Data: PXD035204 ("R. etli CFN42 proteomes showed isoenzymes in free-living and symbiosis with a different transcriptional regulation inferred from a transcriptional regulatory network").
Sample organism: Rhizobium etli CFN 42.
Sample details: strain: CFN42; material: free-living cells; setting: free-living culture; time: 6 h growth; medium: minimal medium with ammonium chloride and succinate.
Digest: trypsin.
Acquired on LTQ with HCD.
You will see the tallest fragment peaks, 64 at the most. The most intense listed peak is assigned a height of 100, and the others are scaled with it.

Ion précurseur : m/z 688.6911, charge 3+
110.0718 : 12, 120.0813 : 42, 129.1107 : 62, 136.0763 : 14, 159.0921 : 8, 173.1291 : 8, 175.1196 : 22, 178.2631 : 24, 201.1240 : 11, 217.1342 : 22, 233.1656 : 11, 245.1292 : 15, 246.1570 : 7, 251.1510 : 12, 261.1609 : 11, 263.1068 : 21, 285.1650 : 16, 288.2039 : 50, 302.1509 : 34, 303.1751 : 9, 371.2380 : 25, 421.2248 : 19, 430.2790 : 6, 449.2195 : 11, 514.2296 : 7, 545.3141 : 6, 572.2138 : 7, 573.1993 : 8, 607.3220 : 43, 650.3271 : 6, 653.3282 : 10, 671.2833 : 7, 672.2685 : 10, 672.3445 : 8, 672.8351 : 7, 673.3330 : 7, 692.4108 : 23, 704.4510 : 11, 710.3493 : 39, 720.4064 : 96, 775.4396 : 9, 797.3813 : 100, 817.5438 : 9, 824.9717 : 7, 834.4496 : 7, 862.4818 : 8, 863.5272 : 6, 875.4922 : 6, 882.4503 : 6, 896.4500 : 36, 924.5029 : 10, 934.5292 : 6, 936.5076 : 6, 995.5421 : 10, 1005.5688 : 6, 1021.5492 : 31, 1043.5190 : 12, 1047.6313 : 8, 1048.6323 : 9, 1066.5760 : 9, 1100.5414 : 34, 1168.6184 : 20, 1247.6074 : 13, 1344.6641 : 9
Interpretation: HLLDAGIPFGFVSGYSDIR
Probability: 99%
Modifications: none | Error: +1.9 ppm | Cleavages seen: 12 of 18 | Protein: Two-component response regulator protein (RHE_CH01393, Q2KAE0) | Location: 136-154 | Species: Rhizobium etli | Order not fixed by the main ion series: H1-L2, L3-G6, Y15-D17
Annotation: Imm-H at 110.0718, Imm-F at 120.0813, Imm-Y at 136.0763, y1 at 175.1196, int(PF-CO) at 217.1342, int(PF) at 245.1292, b2 at 251.1510, y2 at 288.2039, int(PFG) at 302.1509, int(PFGF) at 449.2195, b6 at 607.3220, y5 at 653.3282, y12 2+ at 672.8351, y12 2+ isotope at 673.3330, a7 at 692.4108, y6 at 710.3493, b7 at 720.4064, y7 at 797.3813, y8 at 896.4500, b10 at 1021.5492, y9 at 1043.5190, y10 at 1100.5414, b11 at 1168.6184, y11 at 1247.6074, y12 at 1344.6641